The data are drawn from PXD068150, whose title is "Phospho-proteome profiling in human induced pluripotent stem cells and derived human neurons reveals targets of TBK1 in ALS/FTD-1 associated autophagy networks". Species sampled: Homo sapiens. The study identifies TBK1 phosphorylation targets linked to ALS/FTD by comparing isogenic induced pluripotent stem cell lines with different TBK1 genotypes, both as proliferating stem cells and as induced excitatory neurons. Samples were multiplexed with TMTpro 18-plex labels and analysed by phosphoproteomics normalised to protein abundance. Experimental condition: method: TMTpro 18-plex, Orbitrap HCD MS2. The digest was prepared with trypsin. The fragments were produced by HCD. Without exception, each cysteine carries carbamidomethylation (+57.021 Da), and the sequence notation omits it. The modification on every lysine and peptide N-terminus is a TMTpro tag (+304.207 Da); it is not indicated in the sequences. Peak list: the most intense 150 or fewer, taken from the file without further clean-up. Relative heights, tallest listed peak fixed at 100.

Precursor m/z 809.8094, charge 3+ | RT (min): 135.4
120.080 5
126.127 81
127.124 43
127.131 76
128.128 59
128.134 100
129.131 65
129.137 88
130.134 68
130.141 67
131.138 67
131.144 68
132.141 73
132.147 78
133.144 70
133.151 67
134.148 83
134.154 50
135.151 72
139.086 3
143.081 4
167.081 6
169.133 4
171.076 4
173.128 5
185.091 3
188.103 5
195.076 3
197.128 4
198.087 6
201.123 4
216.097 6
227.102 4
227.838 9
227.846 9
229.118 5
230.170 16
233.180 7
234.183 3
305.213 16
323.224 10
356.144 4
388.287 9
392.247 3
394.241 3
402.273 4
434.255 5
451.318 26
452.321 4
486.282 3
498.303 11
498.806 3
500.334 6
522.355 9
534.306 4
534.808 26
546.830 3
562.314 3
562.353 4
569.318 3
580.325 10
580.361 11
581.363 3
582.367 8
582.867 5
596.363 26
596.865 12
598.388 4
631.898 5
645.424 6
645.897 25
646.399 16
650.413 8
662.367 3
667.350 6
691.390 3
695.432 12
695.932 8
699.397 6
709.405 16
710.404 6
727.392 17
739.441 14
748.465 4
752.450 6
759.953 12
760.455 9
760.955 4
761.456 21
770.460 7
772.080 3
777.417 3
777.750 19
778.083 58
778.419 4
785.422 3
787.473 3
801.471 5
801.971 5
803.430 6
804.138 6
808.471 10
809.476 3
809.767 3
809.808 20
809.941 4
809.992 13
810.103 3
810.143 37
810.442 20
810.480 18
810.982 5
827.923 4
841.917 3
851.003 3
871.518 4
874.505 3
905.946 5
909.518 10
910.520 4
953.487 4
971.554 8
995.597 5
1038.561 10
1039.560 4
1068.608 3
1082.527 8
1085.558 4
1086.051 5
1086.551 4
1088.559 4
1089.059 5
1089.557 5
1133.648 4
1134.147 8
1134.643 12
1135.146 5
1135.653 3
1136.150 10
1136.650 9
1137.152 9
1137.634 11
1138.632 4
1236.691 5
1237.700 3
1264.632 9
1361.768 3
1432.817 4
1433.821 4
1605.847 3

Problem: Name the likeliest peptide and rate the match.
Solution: {"EKEPVVVETVEEK": "99%"}

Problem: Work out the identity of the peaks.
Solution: 126.127 tag reporter, 127.124 tag reporter, 127.131 tag reporter, 128.128 tag reporter, 128.134 tag reporter, 129.131 tag reporter, 129.137 tag reporter, 130.134 tag reporter, 130.141 tag reporter, 131.138 tag reporter, 131.144 tag reporter, 132.141 tag reporter, 132.147 tag reporter, 133.144 tag reporter, 133.151 tag reporter, 134.148 tag reporter, 134.154 tag reporter, 135.151 tag reporter, 305.213 cleaved tag, 434.255 b1+, 451.318 y1+, 452.321 y1+ iso1, 498.303 b3++, 498.806 b3++ iso1, 546.830 b4++, 562.353 y2-H2O+, 569.318 y7++, 580.361 y2+, 581.363 y2+ iso1, 596.363 b5++, 596.865 b5++ iso1, 645.897 b6++, 646.399 b6++ iso1, 691.390 y3-H2O+, 695.432 b7++, 695.932 b7++ iso1, 709.405 y3+, 710.404 y3+ iso1, 759.953 b8++, 760.455 b8++ iso1, 760.955 b8++ iso2, 801.471 b9-H2O++, 801.971 b9-H2O++ iso1, 804.138 prec-NH3+++, 809.808 prec+++, 851.003 b10-H2O++, 909.518 y5+, 910.520 y5+ iso1, 995.597 b3+, 1038.561 y6+, 1039.560 y6+ iso1, 1137.634 y7+, 1138.632 y7+ iso1, 1236.691 y8+, 1237.700 y8+ iso1, 1432.817 y10+, 1433.821 y10+ iso1